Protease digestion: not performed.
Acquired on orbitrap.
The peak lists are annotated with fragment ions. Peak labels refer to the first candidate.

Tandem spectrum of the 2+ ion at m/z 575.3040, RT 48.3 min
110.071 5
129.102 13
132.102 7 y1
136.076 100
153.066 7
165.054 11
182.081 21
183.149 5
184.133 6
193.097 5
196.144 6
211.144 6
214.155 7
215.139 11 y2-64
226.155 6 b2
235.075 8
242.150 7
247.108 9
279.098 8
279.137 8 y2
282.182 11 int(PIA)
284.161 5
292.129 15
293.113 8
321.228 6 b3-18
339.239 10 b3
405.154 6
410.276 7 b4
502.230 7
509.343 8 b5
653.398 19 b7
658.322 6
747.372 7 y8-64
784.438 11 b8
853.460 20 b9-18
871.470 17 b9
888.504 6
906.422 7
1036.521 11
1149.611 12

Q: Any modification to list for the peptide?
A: Yes, report oxidation on M10.

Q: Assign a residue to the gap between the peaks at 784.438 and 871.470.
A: That is a gap of 87.032, so it matches serine (S) (residue mass 87.032).

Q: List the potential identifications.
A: KPIAVGSMSM(+15.99)L
Conf.: confident

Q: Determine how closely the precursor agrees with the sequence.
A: The mass error is +0.1 ppm, as the calculated m/z is 575.3040.

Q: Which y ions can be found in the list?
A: y1 and y2.

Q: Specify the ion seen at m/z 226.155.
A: m/z 226.155 is assigned as b2, that is, the first 2 residues (KP), charge 1+.